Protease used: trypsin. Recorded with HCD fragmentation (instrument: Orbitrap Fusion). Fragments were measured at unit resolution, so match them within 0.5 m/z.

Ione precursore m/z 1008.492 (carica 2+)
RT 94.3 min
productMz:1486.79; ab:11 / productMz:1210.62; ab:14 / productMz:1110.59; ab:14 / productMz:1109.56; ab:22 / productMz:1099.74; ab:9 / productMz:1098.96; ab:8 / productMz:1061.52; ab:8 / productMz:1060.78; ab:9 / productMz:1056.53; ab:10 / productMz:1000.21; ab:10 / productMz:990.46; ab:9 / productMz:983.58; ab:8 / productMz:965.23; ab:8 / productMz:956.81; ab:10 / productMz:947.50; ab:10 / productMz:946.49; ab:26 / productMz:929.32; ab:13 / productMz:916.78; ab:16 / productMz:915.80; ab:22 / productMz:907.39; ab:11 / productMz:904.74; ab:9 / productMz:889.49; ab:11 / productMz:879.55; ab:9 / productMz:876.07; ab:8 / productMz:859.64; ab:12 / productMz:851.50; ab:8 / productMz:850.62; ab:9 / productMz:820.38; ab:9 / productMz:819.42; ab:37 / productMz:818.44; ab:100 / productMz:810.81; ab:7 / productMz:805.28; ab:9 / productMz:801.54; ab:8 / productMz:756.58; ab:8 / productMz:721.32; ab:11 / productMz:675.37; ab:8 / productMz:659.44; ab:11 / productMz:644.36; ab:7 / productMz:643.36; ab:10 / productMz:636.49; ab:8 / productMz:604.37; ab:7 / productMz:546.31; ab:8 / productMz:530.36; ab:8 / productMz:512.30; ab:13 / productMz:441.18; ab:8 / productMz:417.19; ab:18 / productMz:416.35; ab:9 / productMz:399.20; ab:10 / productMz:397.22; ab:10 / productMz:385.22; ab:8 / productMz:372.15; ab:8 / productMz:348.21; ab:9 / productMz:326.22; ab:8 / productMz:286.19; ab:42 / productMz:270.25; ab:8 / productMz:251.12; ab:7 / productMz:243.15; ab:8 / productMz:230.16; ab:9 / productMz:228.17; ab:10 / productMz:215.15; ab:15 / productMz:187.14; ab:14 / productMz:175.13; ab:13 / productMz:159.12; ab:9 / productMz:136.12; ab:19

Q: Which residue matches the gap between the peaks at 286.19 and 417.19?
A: The residue mass of methionine (M) is 131.04, which matches the gap of 131.00.

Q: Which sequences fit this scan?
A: {"TLAMIFETYQPGTTTGER": "99%"}

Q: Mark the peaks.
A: [(136.12, "imm Y"), (175.13, "y(1)"), (187.14, "a(2)"), (215.15, "b(2)"), (286.19, "b(3)"), (399.20, "b(4)-H2O"), (417.19, "b(4)"), (512.30, "b(5)-H2O"), (530.36, "b(5)"), (546.31, "y(5)-NH3 or y(10)-H2O²⁺"), (659.44, "b(6)-H2O"), (721.32, "y(7)"), (818.44, "y(8)"), (819.42, "y(8) M+1"), (879.55, "a(8)"), (889.49, "b(8)-H2O"), (907.39, "b(8)"), (946.49, "y(9)"), (947.50, "y(9) M+1"), (1109.56, "y(10)"), (1110.59, "y(10) M+1"), (1210.62, "y(11)"), (1486.79, "y(13)")]

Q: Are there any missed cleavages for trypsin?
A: Zero.

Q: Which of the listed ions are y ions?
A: y1, y7, y8, y9, y10, y11 and y13.

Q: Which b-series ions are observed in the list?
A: b2, b3, b4, b5 and b8.

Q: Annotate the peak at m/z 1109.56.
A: You are looking at y(10) at m/z 1109.56, which corresponds to the last 10 residues (YQPGTTTGER), charge 1+.